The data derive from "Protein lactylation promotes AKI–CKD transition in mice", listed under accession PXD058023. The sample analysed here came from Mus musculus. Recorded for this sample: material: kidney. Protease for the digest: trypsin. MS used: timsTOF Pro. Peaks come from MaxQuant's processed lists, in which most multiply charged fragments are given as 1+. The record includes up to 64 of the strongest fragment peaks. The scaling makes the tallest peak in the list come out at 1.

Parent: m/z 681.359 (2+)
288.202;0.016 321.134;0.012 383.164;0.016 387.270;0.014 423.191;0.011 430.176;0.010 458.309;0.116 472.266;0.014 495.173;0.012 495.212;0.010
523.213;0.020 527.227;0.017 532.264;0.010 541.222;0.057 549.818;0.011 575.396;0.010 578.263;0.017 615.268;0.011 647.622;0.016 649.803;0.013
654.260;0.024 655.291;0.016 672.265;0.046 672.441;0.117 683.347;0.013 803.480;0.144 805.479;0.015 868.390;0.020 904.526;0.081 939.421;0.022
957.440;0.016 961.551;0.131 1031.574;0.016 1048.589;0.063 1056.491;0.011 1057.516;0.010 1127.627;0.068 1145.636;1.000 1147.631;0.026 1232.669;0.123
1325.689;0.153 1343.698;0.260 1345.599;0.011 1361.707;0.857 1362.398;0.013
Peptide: ESPSGTMK(hib)AVLR, fairly high
Elemental formula: C57H100N16O20S
Monoisotopic mass: 1360.7021 Da
Share of listed intensity explained: 78%
Backbone bonds with an ion: 10 of 11
Organism: Mus musculus
Neutral mass: 1360.703 Da
Ion assignments:
| m/z | ion |
|---|---|
| 288.202 | y2 |
| 387.270 | y3 |
| 458.309 | y4 |
| 541.222 | b6-H2O |
| 672.265 | b7-H2O |
| 672.441 | y5 |
| 803.480 | y6 |
| 904.526 | y7 |
| 957.440 | b9-H2O |
| 961.551 | y8 |
| 1048.589 | y9 |
| 1127.627 | y10-H2O |
| 1145.636 | y10 |
| 1232.669 | y11 |
| 1361.707 | precursor |